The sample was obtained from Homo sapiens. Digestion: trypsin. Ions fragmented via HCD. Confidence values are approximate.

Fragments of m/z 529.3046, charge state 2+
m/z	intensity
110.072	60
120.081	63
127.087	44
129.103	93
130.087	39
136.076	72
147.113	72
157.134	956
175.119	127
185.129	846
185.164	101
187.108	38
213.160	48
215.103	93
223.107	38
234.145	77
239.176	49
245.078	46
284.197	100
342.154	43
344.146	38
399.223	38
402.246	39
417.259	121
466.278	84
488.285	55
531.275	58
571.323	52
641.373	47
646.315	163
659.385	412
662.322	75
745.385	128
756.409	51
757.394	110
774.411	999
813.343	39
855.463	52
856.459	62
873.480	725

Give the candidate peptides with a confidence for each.
ALVDELNRK
How sure: 99%

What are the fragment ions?
mz,ion
147.11,y1
417.26,y3
659.39,y5
774.41,y6
873.48,y7
185.13,b2
284.20,b3
399.22,b4
129.10,y1-H2O
130.09,y1-NH3
641.37,y5-H2O
855.46,y7-H2O
856.46,y7-NH3
157.13,a2
185.16,int(LV-CO)
187.11,int(VD-CO)
213.16,int(LV)
215.10,int(VD)
245.08,int(DE)
344.15,int(VDE)